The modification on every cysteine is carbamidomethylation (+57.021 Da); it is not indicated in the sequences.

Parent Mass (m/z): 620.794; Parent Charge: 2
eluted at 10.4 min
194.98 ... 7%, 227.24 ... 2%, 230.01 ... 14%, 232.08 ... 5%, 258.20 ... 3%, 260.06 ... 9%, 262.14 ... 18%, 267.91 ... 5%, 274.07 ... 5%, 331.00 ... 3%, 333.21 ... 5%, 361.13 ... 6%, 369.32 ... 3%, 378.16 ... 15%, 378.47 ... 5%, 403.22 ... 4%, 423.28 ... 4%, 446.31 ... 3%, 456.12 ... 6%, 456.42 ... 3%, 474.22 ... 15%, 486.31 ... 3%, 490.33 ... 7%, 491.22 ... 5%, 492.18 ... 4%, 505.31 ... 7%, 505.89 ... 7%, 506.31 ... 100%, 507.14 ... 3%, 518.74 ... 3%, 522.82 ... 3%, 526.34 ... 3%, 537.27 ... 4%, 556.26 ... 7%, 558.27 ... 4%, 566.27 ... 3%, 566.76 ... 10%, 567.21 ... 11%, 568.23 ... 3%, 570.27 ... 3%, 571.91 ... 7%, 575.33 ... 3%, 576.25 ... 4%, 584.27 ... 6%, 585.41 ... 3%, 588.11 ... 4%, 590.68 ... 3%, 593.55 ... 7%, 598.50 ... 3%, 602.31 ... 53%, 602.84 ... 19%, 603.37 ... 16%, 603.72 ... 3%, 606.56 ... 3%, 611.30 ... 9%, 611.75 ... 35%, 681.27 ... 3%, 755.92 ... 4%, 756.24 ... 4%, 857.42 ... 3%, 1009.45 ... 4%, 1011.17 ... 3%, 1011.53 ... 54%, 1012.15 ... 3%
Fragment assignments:
mz,ion
232.08,y2 +GR
756.24,y7
857.42,y8 +T
1011.53,y10 +PG
506.31,y10++
230.01,b2 +TQ
1009.45,b10
474.22,y4-NH3
611.30,y5-NH3
611.75,precursor-H2O++
Assignment: TQPGTGAHMQGR
Confidence: very likely, 95%
Mods: none
Matched intensity: 42%
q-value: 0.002
Protein match: DFDF domain-containing protein (AB1Y20_005389, A0AB34J635)
Protein positions: 205-216
Species: Prymnesium parvum
Observed mass: 1239.573 Da
Order not fixed by the main ion series: T1-Q2, P3-G4, G6-Q10, G11-R12

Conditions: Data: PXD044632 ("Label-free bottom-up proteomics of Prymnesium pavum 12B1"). The sample material stems from Prymnesium parvum. The sample: strain: 12B1; material: lyophilized cell pellet; extract: tryptic peptides (urea/SDS lysate). The digestion used trypsin. MS instrument: Orbitrap Fusion | fragmentation: CID. Fragment masses are of low resolution, good to about 0.5 m/z.